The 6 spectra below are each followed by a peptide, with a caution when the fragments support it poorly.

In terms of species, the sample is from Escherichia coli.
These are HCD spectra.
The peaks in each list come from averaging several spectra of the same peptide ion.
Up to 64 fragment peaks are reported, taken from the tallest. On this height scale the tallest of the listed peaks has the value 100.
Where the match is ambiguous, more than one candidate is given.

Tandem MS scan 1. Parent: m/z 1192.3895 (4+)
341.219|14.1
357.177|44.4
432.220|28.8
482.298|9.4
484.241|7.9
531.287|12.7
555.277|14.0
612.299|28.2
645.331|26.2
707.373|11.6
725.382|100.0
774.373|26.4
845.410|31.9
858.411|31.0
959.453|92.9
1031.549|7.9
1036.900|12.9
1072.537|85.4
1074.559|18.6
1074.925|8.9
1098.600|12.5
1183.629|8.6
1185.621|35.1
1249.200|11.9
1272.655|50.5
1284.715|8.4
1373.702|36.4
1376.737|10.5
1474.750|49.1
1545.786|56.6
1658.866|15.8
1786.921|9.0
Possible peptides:
1) IGADPTGLPFN[Deamidated]SVIALELHGGKPLSPLVNAGAIATTSLINAENVEQR [50%]
2) IGADPTGLPFNSVIALELHGGKPLSPLVN[Deamidated]AGAIATTSLINAENVEQR [40%]
The peaks do not settle the modification site.
Source protein: Glutaminase 1 (glsA1, P77454); Location: 89-135
Labelled peaks for the first candidate: {"432.22": "y3", "531.29": "y4", "645.33": "y5", "774.37": "y6", "845.41": "y7", "959.45": "y8", "1072.54": "y9", "1185.62": "y10", "1272.66": "y11", "1373.70": "y12", "1474.75": "y13", "1545.79": "y14", "1658.87": "y15", "1786.92": "y17", "357.18": "b4", "555.28": "b6", "612.30": "b7", "725.38": "b8", "1036.90": "b32^3+", "707.37": "b8-H2O", "341.22": "internal LIN"}

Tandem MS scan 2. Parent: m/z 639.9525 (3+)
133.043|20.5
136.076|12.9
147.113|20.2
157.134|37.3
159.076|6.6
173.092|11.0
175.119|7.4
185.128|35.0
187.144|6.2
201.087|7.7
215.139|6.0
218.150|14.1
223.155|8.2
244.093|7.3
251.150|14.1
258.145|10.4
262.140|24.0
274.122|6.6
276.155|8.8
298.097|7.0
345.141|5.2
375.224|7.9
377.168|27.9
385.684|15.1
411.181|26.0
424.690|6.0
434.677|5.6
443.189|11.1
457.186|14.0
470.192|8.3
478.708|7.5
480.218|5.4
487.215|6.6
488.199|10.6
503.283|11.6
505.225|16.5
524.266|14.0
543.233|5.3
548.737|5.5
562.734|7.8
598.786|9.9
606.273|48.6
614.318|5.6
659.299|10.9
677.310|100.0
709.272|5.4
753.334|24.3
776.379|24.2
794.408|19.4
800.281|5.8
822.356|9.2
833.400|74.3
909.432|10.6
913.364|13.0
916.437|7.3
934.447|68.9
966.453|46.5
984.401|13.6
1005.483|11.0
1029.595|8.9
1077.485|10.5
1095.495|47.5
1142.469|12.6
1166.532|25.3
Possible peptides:
1) IC[Carbamidomethyl]HLNN[Deamidated]C[Carbamidomethyl]ATGVATQDDK [60%]
2) IC[Carbamidomethyl]HLN[Deamidated]NC[Carbamidomethyl]ATGVATQDDK [40%]
The peaks do not settle the modification site.
Source protein: Glutamate synthase [NADPH] large chain (gltB, P09831); Location: 1107-1123
Labelled peaks for the first candidate: {"147.11": "y1", "262.14": "y2", "377.17": "y3", "505.23": "y4", "606.27": "y5", "677.31": "y6", "776.38": "y7", "833.40": "y8", "934.45": "y9", "1005.48": "y10", "274.12": "b2", "411.18": "b3", "524.27": "b4", "753.33": "b6", "913.36": "b7", "457.19": "b7^2+", "984.40": "b8", "543.23": "b9^2+", "1142.47": "b10", "487.22": "y4-H2O", "488.20": "y4-NH3", "659.30": "y6-H2O", "916.44": "y9-H2O", "562.73": "b10-H2O^2+", "159.08": "internal TG", "173.09": "internal AT", "223.16": "internal HL-CO", "244.09": "internal QD", "251.15": "internal HL", "258.15": "internal TGV", "298.10": "internal C[Carbamidomethyl]H", "345.14": "internal TQD", "480.22": "internal HLNN[Deamidated]", "133.04": "imm C(cam)"}

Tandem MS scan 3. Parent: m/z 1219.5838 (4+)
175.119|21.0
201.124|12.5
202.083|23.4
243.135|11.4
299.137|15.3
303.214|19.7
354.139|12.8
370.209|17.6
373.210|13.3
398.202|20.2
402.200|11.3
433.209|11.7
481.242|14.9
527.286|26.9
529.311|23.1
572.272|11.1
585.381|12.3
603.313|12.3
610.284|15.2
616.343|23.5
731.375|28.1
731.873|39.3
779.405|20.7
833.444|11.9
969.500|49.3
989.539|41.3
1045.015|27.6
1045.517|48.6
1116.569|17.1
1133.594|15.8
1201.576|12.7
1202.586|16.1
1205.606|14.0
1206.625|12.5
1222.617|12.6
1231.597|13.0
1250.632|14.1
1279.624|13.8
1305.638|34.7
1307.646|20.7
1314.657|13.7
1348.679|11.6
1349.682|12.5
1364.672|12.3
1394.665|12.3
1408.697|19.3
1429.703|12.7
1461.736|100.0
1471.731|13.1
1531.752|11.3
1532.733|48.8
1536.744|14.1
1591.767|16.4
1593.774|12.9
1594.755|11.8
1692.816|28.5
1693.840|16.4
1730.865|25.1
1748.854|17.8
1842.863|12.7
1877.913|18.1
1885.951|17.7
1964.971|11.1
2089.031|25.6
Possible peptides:
1) ISN[Deamidated]STSPTSFVAWGGGAGTTHLN[Deamidated]VQWQPSGGVTEPGSSGSPIYSPEKR [65%]
2) ISNSTSPTSFVAWGGGAGTTHLN[Deamidated]VQWQ[Deamidated]PSGGVTEPGSSGSPIYSPEKR [20%]
3) ISNSTSPTSFVAWGGGAGTTHLN[Deamidated]VQ[Deamidated]WQPSGGVTEPGSSGSPIYSPEKR [5%]
The peaks do not settle the modification site.
Labelled peaks for the first candidate: {"175.12": "y1", "303.21": "y2", "529.31": "y4", "616.34": "y5", "779.41": "y6", "989.54": "y8", "1133.59": "y10", "1307.65": "y12", "1364.67": "y13", "1461.74": "y14", "731.38": "y14^2+", "2089.03": "y21", "1045.02": "y21^2+", "1429.70": "y27^2+", "1748.85": "y35^2+", "201.12": "b2", "1116.57": "y10-NH3", "202.08": "internal SGG", "299.14": "internal PSGG", "398.20": "internal PSGGV", "433.21": "internal PTSF", "603.31": "internal PTSFVA", "731.87": "y14^2+ isotope", "1045.52": "y21^2+ isotope"}

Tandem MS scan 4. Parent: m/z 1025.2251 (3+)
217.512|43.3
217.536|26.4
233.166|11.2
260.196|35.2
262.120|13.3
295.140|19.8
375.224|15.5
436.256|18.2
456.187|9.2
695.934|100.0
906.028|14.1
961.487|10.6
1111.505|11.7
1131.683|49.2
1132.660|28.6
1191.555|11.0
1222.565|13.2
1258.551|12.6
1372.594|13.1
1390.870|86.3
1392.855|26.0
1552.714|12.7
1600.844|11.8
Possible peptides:
1) IFSGSYAENAAFNPTLPPLQGALILLN[Deamidated]LK [60%]
Labelled peaks: {"260.20": "y2", "375.22": "y3", "1390.87": "y13", "695.93": "y13^2+", "1111.51": "b11", "1258.55": "b12", "1372.59": "b13", "1552.71": "b15-H2O", "233.17": "a2", "262.12": "internal FN", "436.26": "internal PPLQ"}

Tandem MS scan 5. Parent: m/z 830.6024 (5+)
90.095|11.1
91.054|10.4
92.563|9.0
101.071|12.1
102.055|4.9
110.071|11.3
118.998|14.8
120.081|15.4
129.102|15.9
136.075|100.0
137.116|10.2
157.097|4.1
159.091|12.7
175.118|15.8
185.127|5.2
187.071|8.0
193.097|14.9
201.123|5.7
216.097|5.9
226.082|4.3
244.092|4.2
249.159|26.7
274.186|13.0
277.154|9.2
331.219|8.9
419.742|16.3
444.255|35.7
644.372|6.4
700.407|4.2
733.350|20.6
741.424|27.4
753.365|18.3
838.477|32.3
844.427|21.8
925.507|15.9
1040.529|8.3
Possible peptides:
1) IYTNAEELVGKPFRDLGEVSGDSCQASNQDSPPSIPTAR [60%]
Labelled peaks: {"175.12": "y1", "444.26": "y4", "644.37": "y6", "741.42": "y7", "838.48": "y8", "419.74": "y8^2+", "925.51": "y9", "1040.53": "y10", "277.15": "b2", "249.16": "a2", "129.10": "internal VG-CO", "157.10": "internal VG", "187.07": "internal GE", "201.12": "internal SI", "216.10": "internal TN", "244.09": "internal QD", "101.07": "imm Q", "102.06": "imm E", "120.08": "imm F", "136.08": "imm Y"}

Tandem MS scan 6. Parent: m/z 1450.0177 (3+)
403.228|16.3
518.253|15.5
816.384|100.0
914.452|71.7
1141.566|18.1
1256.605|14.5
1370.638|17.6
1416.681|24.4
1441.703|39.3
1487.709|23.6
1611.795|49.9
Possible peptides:
1) IVEDMASGLSHYLADQGFDSLQEMVGLANN[Deamidated]NIVPAEDLDR [80%]
2) IVEDMASGLSHYLADQGFDSLQEMVGLANNN[Deamidated]IVPAEDLDR [5%]
The peaks do not settle the modification site.
Source protein: NAD-dependent dihydropyrimidine dehydrogenase subunit PreA (preA, P25889); Location: 292-331
Labelled peaks for the first candidate: {"403.23": "y3", "518.25": "y4", "914.45": "y8", "1141.57": "y10", "1256.61": "y11", "1370.64": "y12", "1441.70": "y13", "1611.80": "y15", "1416.68": "b13", "1487.71": "b14"}